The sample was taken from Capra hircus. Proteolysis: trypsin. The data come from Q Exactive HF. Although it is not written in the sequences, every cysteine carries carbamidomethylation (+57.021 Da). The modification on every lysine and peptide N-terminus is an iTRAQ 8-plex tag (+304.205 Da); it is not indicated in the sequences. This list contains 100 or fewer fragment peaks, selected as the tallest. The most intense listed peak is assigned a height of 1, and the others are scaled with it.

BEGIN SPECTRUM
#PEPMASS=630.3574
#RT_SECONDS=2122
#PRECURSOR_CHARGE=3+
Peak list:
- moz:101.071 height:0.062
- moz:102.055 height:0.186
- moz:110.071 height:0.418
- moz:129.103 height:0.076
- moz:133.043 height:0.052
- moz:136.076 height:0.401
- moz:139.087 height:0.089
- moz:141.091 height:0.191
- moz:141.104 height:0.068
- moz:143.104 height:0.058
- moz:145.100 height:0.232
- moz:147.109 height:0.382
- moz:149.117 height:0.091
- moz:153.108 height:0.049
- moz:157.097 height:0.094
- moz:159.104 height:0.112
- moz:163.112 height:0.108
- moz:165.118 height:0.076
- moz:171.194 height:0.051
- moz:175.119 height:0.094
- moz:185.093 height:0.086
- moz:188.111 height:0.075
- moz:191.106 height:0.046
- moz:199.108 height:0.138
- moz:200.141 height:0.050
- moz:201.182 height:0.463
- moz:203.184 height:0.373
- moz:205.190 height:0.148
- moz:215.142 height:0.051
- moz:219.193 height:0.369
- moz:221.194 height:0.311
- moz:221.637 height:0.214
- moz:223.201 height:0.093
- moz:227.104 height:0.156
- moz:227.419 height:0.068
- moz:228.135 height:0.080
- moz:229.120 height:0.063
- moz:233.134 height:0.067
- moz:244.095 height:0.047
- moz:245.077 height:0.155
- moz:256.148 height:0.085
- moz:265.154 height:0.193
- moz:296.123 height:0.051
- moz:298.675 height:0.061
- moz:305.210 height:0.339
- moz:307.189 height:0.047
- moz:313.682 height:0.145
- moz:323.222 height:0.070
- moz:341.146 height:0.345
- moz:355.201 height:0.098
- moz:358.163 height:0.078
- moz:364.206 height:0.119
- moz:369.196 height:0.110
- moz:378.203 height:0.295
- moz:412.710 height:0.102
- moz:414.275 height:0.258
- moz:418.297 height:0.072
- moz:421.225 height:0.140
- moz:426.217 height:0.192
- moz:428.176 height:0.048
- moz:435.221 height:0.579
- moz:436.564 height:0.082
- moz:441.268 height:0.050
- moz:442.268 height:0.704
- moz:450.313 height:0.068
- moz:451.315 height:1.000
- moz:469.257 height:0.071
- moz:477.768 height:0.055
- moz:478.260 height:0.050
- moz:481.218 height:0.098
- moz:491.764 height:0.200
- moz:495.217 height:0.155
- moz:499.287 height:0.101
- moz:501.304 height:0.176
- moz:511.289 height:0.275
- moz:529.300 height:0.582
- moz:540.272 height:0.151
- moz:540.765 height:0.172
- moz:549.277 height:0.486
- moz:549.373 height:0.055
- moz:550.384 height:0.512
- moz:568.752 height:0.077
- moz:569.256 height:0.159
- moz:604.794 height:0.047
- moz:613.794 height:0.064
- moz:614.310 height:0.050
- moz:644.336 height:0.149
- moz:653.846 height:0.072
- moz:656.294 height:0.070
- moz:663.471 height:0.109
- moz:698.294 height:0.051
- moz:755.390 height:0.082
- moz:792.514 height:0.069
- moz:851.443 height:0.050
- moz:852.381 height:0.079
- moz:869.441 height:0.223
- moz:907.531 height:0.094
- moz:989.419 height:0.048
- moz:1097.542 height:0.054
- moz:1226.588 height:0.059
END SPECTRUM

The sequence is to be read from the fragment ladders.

Precursor m/z = 630.3574, charge = 3+, neutral mass = 1888.050 Da.

y series, read from the C-terminus, beginning at water plus a proton (19.018):
y1 451.315: +432.297 = K(+304.21)
y2 550.384: +99.069 = V
y3 663.471: +113.087 = L/I
y4 792.514: +129.043 = E
y5 907.531: +115.017 = D
End of the y ladder to MH+: 981.53 = a stretch of undetermined residues

b ladder (N-terminus first), start = proton (1.007):
b1 442.268: +441.261 = H with the terminal +304.21
b2 529.300: +87.032 = S
b4 755.390: +226.090 = a gap that could be E + P
b5 869.441: +114.051 = N
b7 1097.542: +228.101 = a gap that could be D + L/I, or E + V, or M + P, or N + N
b8 1226.588: +129.046 = E
Step from the last b ion to MH+ less water: 644.46 = a stretch of undetermined residues

The complement of y 907.531 lies 113.09 from b 869.441: L/I

Combined: HS[226.090]NLDELVK. These steps give only the mass of each gap. Leu and Ile weigh the same, so both are written L.

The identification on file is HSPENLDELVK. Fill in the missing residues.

Gap 226.090 -> PE (226.095)
The whole peptide comes to 1888.052 Da, against 1888.050 measured.

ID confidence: 0.99
Peak labels:
451.32	y1
550.38	y2
663.47	y3
792.51	y4
907.53	y5
442.27	b1
221.64	b1 2+
529.30	b2
265.15	b2 2+
313.68	b3 2+
755.39	b4
378.20	b4 2+
869.44	b5
435.22	b5 2+
491.76	b6 2+
1097.54	b7
549.28	b7 2+
1226.59	b8
613.79	b8 2+
511.29	b2-H2O
256.15	b2-H2O 2+
369.20	b4-H2O 2+
851.44	b5-H2O
426.22	b5-H2O 2+
540.27	b7-H2O 2+
540.77	b7-NH3 2+
604.79	b8-H2O 2+
414.28	a1
501.30	a2
157.10	int SP-CO
185.09	int SP
228.14	int NL
245.08	int DE
341.15	int PEN
428.18	int SPEN
569.26	int PENLD
698.29	int PENLDE
102.06	Imm-E
110.07	Imm-H
305.21	cleaved tag